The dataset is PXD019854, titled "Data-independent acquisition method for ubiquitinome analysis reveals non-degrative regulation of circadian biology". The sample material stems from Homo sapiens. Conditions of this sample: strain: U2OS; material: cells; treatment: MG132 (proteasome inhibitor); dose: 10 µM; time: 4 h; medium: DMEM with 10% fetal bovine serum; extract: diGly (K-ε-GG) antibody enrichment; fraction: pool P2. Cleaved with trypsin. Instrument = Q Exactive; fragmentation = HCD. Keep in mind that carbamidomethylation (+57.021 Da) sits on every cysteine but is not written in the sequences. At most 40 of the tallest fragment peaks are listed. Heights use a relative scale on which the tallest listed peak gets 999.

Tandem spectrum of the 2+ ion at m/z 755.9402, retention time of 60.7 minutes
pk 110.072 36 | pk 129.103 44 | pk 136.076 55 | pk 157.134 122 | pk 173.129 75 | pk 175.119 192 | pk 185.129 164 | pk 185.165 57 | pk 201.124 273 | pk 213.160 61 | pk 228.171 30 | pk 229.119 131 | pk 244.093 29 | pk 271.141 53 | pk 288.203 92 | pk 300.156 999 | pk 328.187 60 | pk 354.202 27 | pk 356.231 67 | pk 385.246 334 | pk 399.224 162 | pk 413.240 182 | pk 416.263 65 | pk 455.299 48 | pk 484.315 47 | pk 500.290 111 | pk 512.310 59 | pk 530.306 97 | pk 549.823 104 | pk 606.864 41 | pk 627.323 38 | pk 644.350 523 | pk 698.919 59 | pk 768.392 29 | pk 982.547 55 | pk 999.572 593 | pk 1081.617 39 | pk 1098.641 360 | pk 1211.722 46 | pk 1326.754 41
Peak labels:
m/z 175.119: y1
m/z 288.203: y2
m/z 416.263: y3
m/z 530.306: y4
m/z 644.350: y5
m/z 999.572: y7
m/z 500.290: y7^2+
m/z 1098.641: y8
m/z 549.823: y8^2+
m/z 1211.722: y9
m/z 1326.754: y10
m/z 185.129: b2
m/z 300.156: b3
m/z 413.240: b4
m/z 512.310: b5
m/z 627.323: y5-17
m/z 982.547: y7-17
m/z 1081.617: y8-17
m/z 157.134: a2
m/z 385.246: a4
m/z 484.315: a5
m/z 185.165: internal IV-28
m/z 201.124: internal DI-28
m/z 213.160: internal IV
m/z 229.119: internal DI
m/z 328.187: internal DIV
m/z 356.231: internal K[GG]I
m/z 399.224: internal ADIV
m/z 455.299: internal IVK[GG]
Best candidate: LADIVK[GG]INNQLR, confident, 99%
Theoretical neutral mass: 1509.8627 Da
Error: +2.1 ppm
Backbone bonds with an ion: 9 of 11
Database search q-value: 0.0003
Protein match: DNA-directed RNA polymerase II subunit RPB1 (POLR2A, P24928)
Location: 280-291